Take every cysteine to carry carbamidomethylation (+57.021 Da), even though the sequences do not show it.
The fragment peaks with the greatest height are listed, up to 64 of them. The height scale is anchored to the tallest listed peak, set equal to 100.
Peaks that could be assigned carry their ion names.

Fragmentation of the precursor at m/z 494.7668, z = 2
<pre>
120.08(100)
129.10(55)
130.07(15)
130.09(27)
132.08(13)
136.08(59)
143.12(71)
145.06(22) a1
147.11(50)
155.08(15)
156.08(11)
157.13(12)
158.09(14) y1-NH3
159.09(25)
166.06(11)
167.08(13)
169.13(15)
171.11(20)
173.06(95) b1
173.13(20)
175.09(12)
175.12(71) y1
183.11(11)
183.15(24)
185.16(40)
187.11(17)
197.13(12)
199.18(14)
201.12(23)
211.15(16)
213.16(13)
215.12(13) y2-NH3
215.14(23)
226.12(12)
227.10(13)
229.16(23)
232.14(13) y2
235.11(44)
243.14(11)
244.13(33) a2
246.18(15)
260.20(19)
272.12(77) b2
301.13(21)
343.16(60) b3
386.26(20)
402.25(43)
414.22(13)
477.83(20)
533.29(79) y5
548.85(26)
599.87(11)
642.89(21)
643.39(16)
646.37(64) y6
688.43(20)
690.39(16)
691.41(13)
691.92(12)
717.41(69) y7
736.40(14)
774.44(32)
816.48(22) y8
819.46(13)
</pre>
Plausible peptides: {"(+43.01)-EVAILGMGR": 0.90}
Monoisotopic mass: 987.5172 Da
Precursor error: +1.9 ppm
Matched intensity: 35%
Bond coverage: 6 of 8
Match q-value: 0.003
Observed mass: 987.519 Da

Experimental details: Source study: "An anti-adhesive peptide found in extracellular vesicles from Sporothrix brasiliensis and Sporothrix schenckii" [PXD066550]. Species sampled: Sporothrix sp. Protease used: trypsin. For these measurements the instrument was Orbitrap Exploris 480 and fragmentation was done by HCD.